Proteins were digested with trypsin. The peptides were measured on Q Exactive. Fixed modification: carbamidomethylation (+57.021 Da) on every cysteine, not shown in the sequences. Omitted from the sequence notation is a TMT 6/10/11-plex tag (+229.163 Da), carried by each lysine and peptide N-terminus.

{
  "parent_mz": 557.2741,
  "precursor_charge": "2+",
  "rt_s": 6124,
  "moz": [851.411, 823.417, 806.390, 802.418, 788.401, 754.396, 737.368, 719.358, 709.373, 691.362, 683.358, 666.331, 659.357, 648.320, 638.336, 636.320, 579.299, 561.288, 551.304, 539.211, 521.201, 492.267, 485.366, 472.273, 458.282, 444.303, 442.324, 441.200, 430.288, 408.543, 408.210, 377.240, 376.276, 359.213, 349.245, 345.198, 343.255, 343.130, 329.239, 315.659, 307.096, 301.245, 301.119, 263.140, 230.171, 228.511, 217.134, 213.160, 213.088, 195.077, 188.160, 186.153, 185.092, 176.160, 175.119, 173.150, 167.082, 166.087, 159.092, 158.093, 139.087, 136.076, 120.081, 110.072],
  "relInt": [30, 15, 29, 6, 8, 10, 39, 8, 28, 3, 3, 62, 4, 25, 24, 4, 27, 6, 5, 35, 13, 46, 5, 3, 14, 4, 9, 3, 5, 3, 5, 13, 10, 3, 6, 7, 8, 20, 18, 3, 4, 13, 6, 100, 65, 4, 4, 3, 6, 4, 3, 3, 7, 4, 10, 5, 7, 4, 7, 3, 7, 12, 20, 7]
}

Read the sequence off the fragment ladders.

In neutral form, the 2+ precursor at m/z 557.2741 has a mass of 1112.534 Da.

Here is the b series, read from the N-terminus and starting from a proton (1.007):
b1 377.240: +376.233 = F with the terminal +229.16
b2 492.267: +115.027 = D
b3 579.299: +87.032 = S
b4 666.331: +87.032 = S
b5 737.368: +71.037 = A
b6 851.411: +114.043 = N
From the last b ion up to MH+ less water: 244.12 = possibly F + P, or L/I + M (order not shown)

What the steps support is FDSSAN<244.12>; they leave the rest open.

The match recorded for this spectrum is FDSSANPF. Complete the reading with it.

Gap 244.12 -> PF (244.121)
Its calculated mass is 1112.534 Da, and the precursor gives 1112.534.

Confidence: 99%
Annotated peaks:
  120.08 Imm-F
  166.09 y1
  230.17 tag ion
  263.14 y2
  349.25 a1
  377.24 b1
  492.27 b2
  551.30 a3
  561.29 b3-18
  579.30 b3
  638.34 a4
  648.32 b4-18
  666.33 b4
  709.37 a5
  719.36 b5-18
  737.37 b5
  823.42 a6
  851.41 b6